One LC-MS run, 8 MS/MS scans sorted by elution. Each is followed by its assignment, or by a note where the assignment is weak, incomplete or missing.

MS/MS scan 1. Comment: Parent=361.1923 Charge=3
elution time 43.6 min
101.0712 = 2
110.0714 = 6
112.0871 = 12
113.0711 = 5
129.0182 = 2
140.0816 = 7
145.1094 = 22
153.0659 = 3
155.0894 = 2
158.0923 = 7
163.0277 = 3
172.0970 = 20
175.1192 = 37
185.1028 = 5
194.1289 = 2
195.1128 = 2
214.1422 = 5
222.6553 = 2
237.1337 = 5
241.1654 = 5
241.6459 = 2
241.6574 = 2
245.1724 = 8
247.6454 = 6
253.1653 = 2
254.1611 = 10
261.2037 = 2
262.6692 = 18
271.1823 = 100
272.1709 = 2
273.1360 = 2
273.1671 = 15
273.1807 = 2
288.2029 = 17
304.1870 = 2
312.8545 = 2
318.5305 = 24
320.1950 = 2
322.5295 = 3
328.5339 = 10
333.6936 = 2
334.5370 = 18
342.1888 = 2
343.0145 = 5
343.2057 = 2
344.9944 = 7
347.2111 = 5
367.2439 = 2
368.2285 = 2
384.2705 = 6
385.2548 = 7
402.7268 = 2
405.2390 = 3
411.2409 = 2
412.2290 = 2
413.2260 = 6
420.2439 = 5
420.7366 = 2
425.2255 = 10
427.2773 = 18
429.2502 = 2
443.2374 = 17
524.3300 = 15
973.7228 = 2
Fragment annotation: y4^2 271.18, y1 175.12, tag ion 145.11, y4-17^2 262.67, y3-17 427.28, y2 288.20, b3-98 443.24, b1 273.17, y4-17 524.33, immonium R-17 112.09, internal-PR 254.16, parent-98^3 328.53, a1 245.17, y1-17 158.09, y3-17^2 214.14, b6-98^2 405.24, internal-PRL 367.24, y3^2 222.66, b2-18 342.19, immonium Q 101.07
First choice: [iTRAQ4plex]-QST[Phospho]PRLR [fair]; [iTRAQ4plex]-QS[Phospho]TPRLR [speculative]
The peaks do not settle the modification site.
Taxon: Mus musculus

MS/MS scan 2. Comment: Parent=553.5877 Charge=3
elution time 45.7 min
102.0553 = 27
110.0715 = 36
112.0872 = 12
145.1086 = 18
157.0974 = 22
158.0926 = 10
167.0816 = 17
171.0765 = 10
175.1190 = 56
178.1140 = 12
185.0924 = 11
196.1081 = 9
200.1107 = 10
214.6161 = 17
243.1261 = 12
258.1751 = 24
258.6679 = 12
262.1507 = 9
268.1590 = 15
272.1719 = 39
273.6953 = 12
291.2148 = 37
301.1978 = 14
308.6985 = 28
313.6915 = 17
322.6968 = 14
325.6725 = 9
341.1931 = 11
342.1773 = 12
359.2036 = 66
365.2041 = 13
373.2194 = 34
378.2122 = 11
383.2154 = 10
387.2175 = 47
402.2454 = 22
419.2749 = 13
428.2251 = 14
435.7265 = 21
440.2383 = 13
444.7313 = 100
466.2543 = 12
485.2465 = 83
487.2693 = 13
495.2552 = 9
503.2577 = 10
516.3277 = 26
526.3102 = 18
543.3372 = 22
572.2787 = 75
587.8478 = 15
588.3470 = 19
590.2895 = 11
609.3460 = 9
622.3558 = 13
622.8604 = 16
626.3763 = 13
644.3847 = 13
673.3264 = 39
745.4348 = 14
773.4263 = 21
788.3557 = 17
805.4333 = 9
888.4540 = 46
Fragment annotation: b6^2 444.73, y5-98 485.25, y6-98 572.28, y3 359.20, y1 175.12, b5^2 387.22, b6 888.45, b3^2 272.17, y7-98 673.33, immonium E 102.06, internal-PS-28 157.10, b3 543.34, b6-18^2 435.73, b5 773.43, b3-17 526.31, tag ion 145.11, internal-PS-18 167.08, y4-98^2 214.62, b4-18^2 313.69, y8-98 788.36, a5 745.43, b4^2 322.70, y4-98 428.23, b4 644.38, b4-18 626.38, immonium R-17 112.09, y5-98^2 243.13, y3-17 342.18, internal-PS 185.09, b5-18^2 378.21, y3-18 341.19, y1-17 158.09, b7^2 495.26, y2 262.15
First choice: [iTRAQ4plex]-RLETEDTSGS[Phospho]PSR [good]
Molecular formula: C60[13C]3H108N20[15N]O29P
Matched intensity: 66%
Taxon: Mus musculus

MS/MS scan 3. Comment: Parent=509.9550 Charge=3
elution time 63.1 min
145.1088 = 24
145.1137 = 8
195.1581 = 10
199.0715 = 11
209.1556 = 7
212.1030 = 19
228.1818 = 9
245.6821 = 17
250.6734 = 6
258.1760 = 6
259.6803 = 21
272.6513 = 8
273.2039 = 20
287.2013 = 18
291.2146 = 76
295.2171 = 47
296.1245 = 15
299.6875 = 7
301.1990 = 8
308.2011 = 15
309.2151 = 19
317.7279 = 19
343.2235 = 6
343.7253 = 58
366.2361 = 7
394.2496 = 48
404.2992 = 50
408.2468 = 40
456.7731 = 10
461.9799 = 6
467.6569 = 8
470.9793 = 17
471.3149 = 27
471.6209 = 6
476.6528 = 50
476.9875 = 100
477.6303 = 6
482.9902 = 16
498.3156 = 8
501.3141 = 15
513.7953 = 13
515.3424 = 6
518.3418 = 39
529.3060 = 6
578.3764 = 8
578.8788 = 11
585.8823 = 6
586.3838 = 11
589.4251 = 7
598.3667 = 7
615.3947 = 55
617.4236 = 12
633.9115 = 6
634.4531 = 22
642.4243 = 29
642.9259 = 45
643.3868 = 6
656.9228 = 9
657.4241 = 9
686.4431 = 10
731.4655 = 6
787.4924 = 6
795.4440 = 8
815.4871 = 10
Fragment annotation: y1 291.21, b4-98^2 343.73, y4 615.39, y2 404.30, b5-98^2 408.25, y3 518.34, tag ion 145.11, b2^2 259.68, y1-18 273.20, b3^2 309.22, y4^2 308.20, y3-17 501.31, b7-98^2 513.80, b3 617.42, b4-98 686.44, b6-98^2 456.77, b5-98 815.49, y4-17 598.37, a3 589.43, y4-17^2 299.69, b1^2 209.16, b2-18^2 250.67
First choice: [iTRAQ4plex]-K[iTRAQ4plex]TVS[Phospho]EPNLK[iTRAQ4plex] [firm]
Molecular formula: C56[13C]9H115N15[15N]3O21P
Matched intensity: 43%

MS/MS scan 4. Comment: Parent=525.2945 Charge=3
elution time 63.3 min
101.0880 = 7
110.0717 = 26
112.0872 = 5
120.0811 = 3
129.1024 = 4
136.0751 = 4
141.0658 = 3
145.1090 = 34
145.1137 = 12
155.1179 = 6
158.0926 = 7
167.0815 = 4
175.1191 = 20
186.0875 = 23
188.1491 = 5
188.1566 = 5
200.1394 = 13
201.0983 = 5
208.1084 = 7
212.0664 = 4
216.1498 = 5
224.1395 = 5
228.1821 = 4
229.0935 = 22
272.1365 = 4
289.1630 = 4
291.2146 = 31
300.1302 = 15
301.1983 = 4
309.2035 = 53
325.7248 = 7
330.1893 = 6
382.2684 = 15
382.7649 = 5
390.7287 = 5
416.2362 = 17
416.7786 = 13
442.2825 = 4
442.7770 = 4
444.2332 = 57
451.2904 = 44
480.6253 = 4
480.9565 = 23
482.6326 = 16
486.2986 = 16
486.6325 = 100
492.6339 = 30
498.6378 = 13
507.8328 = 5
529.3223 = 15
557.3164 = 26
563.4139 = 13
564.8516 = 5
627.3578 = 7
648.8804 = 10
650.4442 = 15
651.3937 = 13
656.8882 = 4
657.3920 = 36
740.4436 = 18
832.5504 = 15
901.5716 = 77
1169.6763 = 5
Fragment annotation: b3 444.23, tag ion 145.11, y1 291.21, parent-98^3 492.63, b4 557.32, a3 416.24, y5-98 832.55, a4 529.32, y4^2 382.27, y3 650.44, y2 563.41, y5-98^2 416.78, y3^2 325.72, b2 330.19, a1 188.15, b1 216.15
First choice: [iTRAQ4plex]-ANNLSS[Phospho]LSK[iTRAQ4plex]K[iTRAQ4plex] [good]
Molecular formula: C56[13C]9H117N17[15N]3O22P
Matched intensity: 31%
Taxon: Mus musculus

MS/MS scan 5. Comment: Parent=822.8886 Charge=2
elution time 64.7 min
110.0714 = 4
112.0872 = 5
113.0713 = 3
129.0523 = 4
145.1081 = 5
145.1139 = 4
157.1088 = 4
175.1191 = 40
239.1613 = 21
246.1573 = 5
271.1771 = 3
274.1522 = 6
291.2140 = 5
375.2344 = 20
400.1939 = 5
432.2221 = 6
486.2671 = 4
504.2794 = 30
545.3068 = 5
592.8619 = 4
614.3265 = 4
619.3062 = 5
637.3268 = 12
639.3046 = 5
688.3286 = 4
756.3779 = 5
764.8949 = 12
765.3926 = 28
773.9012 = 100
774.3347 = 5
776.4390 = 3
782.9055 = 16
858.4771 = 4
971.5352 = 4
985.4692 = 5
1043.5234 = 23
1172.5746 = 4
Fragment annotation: parent-98^2 773.90, y1 175.12, y4 504.28, b9-98 1043.52, y3 375.23, y12-98^2 637.33, b3 432.22, b1 274.15, a1 246.16, tag ion 145.11, immonium R-17 112.09, y5 619.31, b4 545.31, b10-98 1172.57, y4-18 486.27, y6-98 688.33, b5-18 614.33, y1-18 157.11, y2-17 271.18
First choice: [iTRAQ4plex]-ESALSRAS[Phospho]DESLR [fair]; [iTRAQ4plex]-ESALS[Phospho]RASDESLR [speculative]
The peaks do not settle the modification site.
Taxon: Mus musculus

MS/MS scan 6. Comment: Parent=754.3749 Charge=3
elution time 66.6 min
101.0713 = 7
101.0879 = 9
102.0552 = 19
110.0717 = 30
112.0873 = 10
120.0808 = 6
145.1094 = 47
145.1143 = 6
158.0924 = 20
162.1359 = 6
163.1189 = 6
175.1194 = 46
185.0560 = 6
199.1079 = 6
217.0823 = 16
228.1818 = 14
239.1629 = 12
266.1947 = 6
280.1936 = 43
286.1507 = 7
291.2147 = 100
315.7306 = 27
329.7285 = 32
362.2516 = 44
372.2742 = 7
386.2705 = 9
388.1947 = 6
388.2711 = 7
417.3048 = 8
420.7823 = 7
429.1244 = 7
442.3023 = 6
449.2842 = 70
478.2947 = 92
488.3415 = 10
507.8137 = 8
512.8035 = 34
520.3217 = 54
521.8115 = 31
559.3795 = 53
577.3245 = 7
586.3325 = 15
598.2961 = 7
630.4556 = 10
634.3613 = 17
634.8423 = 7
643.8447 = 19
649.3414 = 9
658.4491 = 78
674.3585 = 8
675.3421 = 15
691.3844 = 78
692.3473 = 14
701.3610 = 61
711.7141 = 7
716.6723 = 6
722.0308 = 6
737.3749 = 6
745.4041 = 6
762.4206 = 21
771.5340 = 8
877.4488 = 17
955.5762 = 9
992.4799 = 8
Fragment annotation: y1 291.21, b7-98^2 478.29, y6 691.38, b4 658.45, y3 449.28, b11-98^2 701.36, y4 520.32, b3 559.38, tag ion 145.11, y2 362.25, b3^2 280.19, b4^2 329.73, b8-98^2 521.81, y7 762.42, immonium E 102.06, b10-98^2 643.84, y8 877.45, y5 634.36, internal-SE 217.08, b9-98^2 586.33, a4 630.46, b2 488.34, b7-98 955.58, b5^2 386.27, y6-17 674.36, b1 417.30, b5 771.53, y9 992.48, b6-98^2 420.78, y7-17 745.40
First choice: [iTRAQ4plex]-K[iTRAQ4plex]AAVLS[Phospho]DSEDDAGNASAK[iTRAQ4plex] [firm]
Molecular formula: C82[13C]9H154N24[15N]3O37P
Matched intensity: 72%
Taxon: Mus musculus

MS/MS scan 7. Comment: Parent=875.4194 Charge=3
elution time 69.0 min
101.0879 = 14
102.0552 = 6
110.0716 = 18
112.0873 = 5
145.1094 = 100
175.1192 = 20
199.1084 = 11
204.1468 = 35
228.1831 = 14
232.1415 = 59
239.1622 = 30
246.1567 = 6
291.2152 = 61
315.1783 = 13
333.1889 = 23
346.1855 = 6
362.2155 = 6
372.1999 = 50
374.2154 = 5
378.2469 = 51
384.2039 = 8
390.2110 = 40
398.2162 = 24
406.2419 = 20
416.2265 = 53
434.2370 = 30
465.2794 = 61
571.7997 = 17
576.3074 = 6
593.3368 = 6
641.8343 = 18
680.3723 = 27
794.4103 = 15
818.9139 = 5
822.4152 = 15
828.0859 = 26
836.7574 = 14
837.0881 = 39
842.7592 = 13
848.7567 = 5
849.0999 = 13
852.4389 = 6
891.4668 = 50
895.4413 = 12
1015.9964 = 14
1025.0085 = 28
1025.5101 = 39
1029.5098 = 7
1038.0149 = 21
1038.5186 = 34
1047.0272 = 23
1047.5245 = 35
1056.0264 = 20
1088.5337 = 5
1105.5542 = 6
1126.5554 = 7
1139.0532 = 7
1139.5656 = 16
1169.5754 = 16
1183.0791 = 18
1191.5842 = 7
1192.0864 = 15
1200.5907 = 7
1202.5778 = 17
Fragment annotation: tag ion 145.11, y3 465.28, y1 291.22, b1 232.14, b3-18 416.23, y2 378.25, y7 891.47, y19-98^2 M+1 1047.52, a1 204.15, b3 434.24, y5 680.37, b2 333.19, y19-98^2 1047.03, a3 406.24, y6 794.41, b2-18 315.18, parent-98^3 842.76, y4 593.34, y4-17 576.31, immonium R-17 112.09
First choice: [iTRAQ4plex]-STTPTSS[Phospho]PFRATSTSPNSQSSK[iTRAQ4plex] [speculative]; [iTRAQ4plex]-STTPTS[Phospho]SPFRATSTSPNSQSSK[iTRAQ4plex] [speculative]; [iTRAQ4plex]-STTPT[Phospho]SSPFRATSTSPNSQSSK[iTRAQ4plex] [speculative]; [iTRAQ4plex]-STTPTSSPFRATSTS[Phospho]PNSQSSK[iTRAQ4plex] [speculative]
The peaks do not settle the modification site.

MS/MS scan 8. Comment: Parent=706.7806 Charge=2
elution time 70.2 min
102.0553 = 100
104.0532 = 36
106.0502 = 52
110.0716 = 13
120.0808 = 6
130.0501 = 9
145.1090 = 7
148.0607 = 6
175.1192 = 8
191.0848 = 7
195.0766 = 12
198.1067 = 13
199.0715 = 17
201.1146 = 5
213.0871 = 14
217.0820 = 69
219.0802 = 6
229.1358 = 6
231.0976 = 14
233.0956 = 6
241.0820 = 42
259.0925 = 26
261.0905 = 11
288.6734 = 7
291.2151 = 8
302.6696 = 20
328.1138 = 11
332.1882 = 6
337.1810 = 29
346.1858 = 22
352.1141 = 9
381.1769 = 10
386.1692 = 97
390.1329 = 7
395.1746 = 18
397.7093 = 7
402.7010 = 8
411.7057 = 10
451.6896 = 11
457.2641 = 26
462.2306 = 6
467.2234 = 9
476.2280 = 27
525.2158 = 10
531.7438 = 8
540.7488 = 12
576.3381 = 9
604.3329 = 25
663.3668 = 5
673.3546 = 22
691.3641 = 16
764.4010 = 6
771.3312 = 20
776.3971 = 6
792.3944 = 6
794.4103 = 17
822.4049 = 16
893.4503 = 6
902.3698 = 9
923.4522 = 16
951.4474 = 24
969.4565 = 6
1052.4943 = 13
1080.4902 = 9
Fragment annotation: immonium E 102.06, b5-18^2 386.17, y2-18 217.08, y1 106.05, internal-EE-18 241.08, immonium M 104.05, b7-98^2 476.23, b3-98 457.26, internal-EE 259.09, b4-98 604.33, b7-98 951.45, b5-98^2 346.19, b5-18 771.33, b5^2 395.17, b5-98 691.36, b6-98 822.40, internal-EE-28 231.10, b8-98^2 540.75, b6-18^2 451.69, internal-ME 261.09, b6-98^2 411.71, b7^2 525.22, b8-98 1080.49, b6-18 902.37, tag ion 145.11, internal-SM-28 191.08, internal-MEE 390.13, internal-SM 219.08, immonium F 120.08, internal-ME-28 233.10
First choice: [iTRAQ4plex]-RSS[Phospho]FSMEEES [tentative]; [iTRAQ4plex]-RS[Phospho]SFSMEEES [tentative]
The peaks do not settle the modification site.
Taxon: Mus musculus

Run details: The sample originates from Mus musculus. The sample: material: primary astrocytes; extract: singly phosphorylated peptides; fraction: 2. Enzyme: trypsin. Data acquired on Q Exactive.